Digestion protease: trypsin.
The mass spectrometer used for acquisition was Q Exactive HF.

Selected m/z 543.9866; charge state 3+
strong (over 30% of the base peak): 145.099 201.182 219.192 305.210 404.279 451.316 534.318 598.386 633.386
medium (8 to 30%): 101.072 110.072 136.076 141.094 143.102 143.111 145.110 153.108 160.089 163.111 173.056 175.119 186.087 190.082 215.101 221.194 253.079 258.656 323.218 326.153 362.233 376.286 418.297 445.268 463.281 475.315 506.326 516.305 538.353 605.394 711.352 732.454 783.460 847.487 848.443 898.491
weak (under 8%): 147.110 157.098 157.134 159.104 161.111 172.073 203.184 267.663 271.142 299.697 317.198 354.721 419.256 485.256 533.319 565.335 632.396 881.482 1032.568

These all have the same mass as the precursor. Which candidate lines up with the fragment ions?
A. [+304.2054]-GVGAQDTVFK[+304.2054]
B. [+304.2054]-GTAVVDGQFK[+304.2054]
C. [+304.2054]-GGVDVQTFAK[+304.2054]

Chosen: B ([+304.2054]-GTAVVDGQFK[+304.2054]).

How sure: 0.99
Fragment matches:
| m/z | ion |
|---|---|
| 451.32 | y(1) |
| 598.39 | y(2) |
| 299.70 | y(2)++ |
| 783.46 | y(4) |
| 898.49 | y(5) |
| 362.23 | b(1) |
| 463.28 | b(2) |
| 534.32 | b(3) |
| 633.39 | b(4) |
| 732.45 | b(5) |
| 847.49 | b(6) |
| 1032.57 | b(8) |
| 445.27 | b(2)-H2O |
| 516.31 | b(3)-H2O |
| 506.33 | a(3) |
| 605.39 | a(4) |
| 101.07 | immonium Q |
| 305.21 | whole tag |